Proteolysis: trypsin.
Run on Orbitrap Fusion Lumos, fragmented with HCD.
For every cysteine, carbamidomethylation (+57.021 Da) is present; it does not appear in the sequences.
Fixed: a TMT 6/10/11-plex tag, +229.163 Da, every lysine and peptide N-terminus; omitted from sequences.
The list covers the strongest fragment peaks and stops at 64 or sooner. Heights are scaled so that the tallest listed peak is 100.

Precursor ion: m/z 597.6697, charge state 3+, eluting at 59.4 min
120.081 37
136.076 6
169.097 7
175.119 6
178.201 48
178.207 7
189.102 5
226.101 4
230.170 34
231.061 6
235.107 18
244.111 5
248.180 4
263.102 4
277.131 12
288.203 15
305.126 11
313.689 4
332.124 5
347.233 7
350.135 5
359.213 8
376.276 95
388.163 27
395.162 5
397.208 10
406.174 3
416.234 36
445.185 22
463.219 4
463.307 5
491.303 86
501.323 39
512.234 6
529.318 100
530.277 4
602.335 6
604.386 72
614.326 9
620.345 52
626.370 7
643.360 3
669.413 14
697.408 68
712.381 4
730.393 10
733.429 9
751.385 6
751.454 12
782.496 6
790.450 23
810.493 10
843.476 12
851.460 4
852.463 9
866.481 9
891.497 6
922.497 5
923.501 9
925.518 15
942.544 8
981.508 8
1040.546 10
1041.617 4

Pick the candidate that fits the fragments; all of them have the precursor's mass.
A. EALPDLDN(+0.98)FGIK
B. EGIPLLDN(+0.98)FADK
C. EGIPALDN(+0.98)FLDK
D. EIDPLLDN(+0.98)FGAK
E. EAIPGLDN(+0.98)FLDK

The peptide is EGIPALDN(+0.98)FLDK (C). Ion matches (b and y): 4 for A, 6 for B, 14 for C, 2 for D and 11 for E.

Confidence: 0.99
What each peak is: imm F (120.081), int(PA) (169.097), tag ion (230.170), int(DN(+0.98)) (231.061), int(N(+0.98)F-CO) (235.107), int(N(+0.98)F) (263.102), b1 (359.213), y1 (376.276), int(PALD) (397.208), b2 (416.234), y2 (491.303), a3 (501.323), int(PALDN(+0.98)) (512.234), b3 (529.318), y3 (604.386), b4 (626.370), a5 (669.413), b5 (697.408), y4 (751.454), a6 (782.496), b6 (810.493), y5 (866.481), b7 (925.518), y6 (981.508), b8 (1040.546)